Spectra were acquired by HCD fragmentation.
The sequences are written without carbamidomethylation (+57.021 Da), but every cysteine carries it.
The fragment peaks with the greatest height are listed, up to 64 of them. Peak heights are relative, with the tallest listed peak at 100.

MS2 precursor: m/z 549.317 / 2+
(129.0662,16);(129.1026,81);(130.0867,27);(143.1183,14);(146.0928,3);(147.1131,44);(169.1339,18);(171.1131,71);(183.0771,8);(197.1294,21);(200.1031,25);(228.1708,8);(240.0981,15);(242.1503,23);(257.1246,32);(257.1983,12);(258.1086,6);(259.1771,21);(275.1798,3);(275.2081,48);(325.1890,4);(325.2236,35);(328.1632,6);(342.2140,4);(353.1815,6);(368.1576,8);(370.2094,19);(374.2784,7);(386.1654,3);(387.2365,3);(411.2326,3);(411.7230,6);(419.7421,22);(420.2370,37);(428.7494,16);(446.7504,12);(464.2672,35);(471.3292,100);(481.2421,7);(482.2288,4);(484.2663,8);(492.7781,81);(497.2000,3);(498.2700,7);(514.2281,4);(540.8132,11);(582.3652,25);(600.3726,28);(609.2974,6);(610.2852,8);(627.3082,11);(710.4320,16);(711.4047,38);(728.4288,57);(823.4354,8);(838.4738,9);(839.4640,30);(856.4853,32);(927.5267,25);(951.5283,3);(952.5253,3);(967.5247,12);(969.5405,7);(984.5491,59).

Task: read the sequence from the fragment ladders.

The neutral mass calculated from the precursor m/z 549.317 and charge 2+ is 1096.619 Da.

y series (read from the C-terminus; start 19.018, water plus a proton):
y1 147.1131: +128.0953 = K
y2 275.2081: +128.0950 = K
y3 374.2784: +99.0703 = V
y4 471.3292: +97.0508 = P
y5 600.3726: +129.0434 = E
y6 728.4288: +128.0562 = Q
y7 856.4853: +128.0565 = Q
y8 927.5267: +71.0414 = A
y9 984.5491: +57.0224 = G
End of the y ladder to MH+: 113.08 = L/I

b series (read from the N-terminus; start 1.007, a proton):
b2 171.1131: +170.1058 = a gap consistent with A + V, or G + L/I
b3 242.1503: +71.0372 = A
b4 370.2094: +128.0591 = Q
b5 498.2700: +128.0606 = Q
b6 627.3082: +129.0382 = E
b8 823.4354: +196.1272 = a gap consistent with P + V
b9 951.5283: +128.0929 = K
The whole peptide (MH+ - H2O) lies 128.09 above the last b ion, matching K

The sequence assigned to this spectrum is LGAQQEPVKK, and its computed mass is 1096.624 Da. The steps do not tell L from I, so the letters chosen there are not shown by the ladders.

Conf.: probable, 90%
Ion assignments:
129.0662 internal GA
129.1026 y(1)-H2O
130.0867 y(1)-NH3
143.1183 a(2)
147.1131 y(1)
169.1339 internal PV-CO
171.1131 b(2)
197.1294 internal PV
200.1031 internal AQ
228.1708 internal VK
240.0981 internal QE-H2O
242.1503 b(3)
257.1246 internal QQ
257.1983 y(2)-H2O
258.1086 internal QE
275.2081 y(2)
325.2236 internal PVK
328.1632 internal AQQ
342.2140 a(4)
353.1815 b(4)-NH3
368.1576 internal QQE-H2O
370.2094 b(4)
374.2784 y(3)
386.1654 internal QQE
419.7421 y(7)-H2O^2+
420.2370 y(7)-NH3^2+
428.7494 y(7)^2+
464.2672 y(8)^2+
471.3292 y(4)
481.2421 b(5)-NH3
484.2663 y(9)-NH3^2+
492.7781 y(9)^2+
498.2700 b(5)
582.3652 y(5)-H2O
600.3726 y(5)
609.2974 b(6)-H2O
610.2852 b(6)-NH3
627.3082 b(6)
711.4047 y(6)-NH3
728.4288 y(6)
823.4354 b(8)
838.4738 y(7)-H2O
839.4640 y(7)-NH3
856.4853 y(7)
927.5267 y(8)
951.5283 b(9)
952.5253 b(9) isotope
967.5247 y(9)-NH3
984.5491 y(9)